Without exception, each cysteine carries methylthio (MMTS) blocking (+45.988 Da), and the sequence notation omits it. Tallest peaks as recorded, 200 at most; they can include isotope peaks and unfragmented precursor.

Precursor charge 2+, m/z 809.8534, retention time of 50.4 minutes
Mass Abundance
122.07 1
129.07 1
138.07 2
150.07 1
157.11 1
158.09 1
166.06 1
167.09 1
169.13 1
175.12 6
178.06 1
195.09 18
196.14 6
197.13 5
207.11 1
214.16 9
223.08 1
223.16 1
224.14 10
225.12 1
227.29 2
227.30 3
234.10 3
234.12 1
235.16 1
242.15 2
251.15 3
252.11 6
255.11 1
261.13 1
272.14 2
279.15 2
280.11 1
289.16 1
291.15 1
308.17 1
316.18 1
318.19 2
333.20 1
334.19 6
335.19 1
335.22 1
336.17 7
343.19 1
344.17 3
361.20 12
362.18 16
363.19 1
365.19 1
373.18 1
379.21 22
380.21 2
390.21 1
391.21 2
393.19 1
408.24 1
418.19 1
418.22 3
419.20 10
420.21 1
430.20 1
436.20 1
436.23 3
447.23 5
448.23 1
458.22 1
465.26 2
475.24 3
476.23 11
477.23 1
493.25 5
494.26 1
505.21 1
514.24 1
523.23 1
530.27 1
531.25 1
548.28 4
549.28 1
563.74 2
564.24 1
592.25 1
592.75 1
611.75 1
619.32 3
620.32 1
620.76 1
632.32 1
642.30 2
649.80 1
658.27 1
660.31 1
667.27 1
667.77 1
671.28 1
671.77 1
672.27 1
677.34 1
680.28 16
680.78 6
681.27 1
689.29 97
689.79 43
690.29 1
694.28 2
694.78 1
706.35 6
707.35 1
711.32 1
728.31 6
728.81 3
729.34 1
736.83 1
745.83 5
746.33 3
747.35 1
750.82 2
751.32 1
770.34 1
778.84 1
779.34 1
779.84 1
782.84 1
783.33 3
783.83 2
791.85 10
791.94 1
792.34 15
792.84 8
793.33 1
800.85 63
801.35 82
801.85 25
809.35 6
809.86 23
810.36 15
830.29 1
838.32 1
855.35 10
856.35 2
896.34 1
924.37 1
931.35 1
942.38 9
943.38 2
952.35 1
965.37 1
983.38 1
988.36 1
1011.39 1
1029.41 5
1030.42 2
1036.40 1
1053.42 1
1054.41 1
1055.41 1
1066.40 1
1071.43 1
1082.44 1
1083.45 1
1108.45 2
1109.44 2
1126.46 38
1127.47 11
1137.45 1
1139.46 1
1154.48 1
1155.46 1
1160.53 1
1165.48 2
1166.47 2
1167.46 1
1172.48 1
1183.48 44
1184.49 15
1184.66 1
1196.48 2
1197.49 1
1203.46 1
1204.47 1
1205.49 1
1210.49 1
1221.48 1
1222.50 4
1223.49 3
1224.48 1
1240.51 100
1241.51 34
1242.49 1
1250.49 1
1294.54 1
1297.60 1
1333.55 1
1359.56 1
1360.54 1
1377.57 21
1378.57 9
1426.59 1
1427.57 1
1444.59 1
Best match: QLHGGPSSCSATGTNR
Posterior probability: 99%
Modifications: only the fixed ones | Elemental formula: C62H103N23O24S2 | Precursor mass error: -4.0 ppm | Cleavages seen: 15 of 15 | Protein match: Protease 1 (P15636) | Organism: Achromobacter lyticus | Termini: one end was not made by the enzyme | Order taken from the database: none
Explained peaks:
mz,ion
1240.51,y13
689.29,y14(2+)
801.35,precursor-17(2+)
800.85,precursor-18(2+)
1183.48,y12
689.79,y14(2+) iso1
1126.46,y11
1241.51,y13 iso1
801.85,precursor-17(2+) iso1
809.86,precursor(2+)
379.21,b3
1377.57,y14
195.09,HG internal
680.28,y14-18(2+)
362.18,b3-17
810.36,precursor(2+) iso1
1184.49,y12 iso1
361.20,b3-18
1127.47,y11 iso1
476.23,b5-17
419.20,b4-17
224.14,b2-18
855.35,y8
942.38,y9
214.16,a2
1378.57,y14 iso1
680.78,y14-18(2+) iso1
706.35,y7
175.12,y1
252.11,HGG internal
447.23,y4
493.25,b5
745.83,y15(2+)
1029.41,y10
548.28,y5
1222.50,y13-18
1223.49,y13-17
619.32,y6
418.22,b4-18
251.15,LH internal
746.33,y15(2+) iso1
436.23,b4
475.24,b5-18
1165.48,y12-18
1166.47,y12-17
242.15,b2
380.21,b3 iso1
563.74,y11(2+)
943.38,y9 iso1
1108.45,y11-18
465.26,a5
272.14,y2-17
1109.44,y11-17
856.35,y8 iso1
1030.42,y10 iso1
531.25,y5-17
448.23,y4 iso1
289.16,y2
363.19,b3-17 iso1
1360.54,y14-17
167.09,HG-28 internal
592.25,y12(2+)
223.16,LH-28 internal
707.35,y7 iso1
549.28,y5 iso1
477.23,b5-17 iso1
1427.57,b15-17
1426.59,b15-18
660.31,b7-17
983.38,b10-17
1359.56,y14-18
620.76,y13(2+)
530.27,y5-18
420.21,b4-17 iso1
430.20,y4-17
390.21,y3
924.37,y9-18
1155.46,b12-17
747.35,b8-17
408.24,a4
690.29,y14(2+) iso2
1054.41,b11-17
1224.48,y13-17 iso1
1154.48,b12-18
838.32,y8-17
1172.48,b12
592.75,y12(2+) iso1
308.17,LHG internal
225.12,b2-17
1444.59,b15
896.34,b9-17
494.26,b5 iso1
1071.43,b11
158.09,y1-17
157.11,y1-18
373.18,y3-17
677.34,b7
1055.41,b11-17 iso1
620.32,y6 iso1
564.24,y11(2+) iso1
1053.42,b11-18
736.83,y15-18(2+)
1011.39,y10-18
611.75,y13-18(2+)
365.19,LHGG internal

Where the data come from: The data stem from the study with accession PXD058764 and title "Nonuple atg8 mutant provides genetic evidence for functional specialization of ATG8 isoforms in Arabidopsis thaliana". Derived from Arabidopsis thaliana. Experimental condition: strain: Col-0; material: seedlings, 7-day-old; extract: streptavidin pull-down of biotinylated proteins, on-bead trypsin digest. Peptides were generated by digestion with trypsin. How were the spectra acquired? On Orbitrap Exploris 480, using HCD.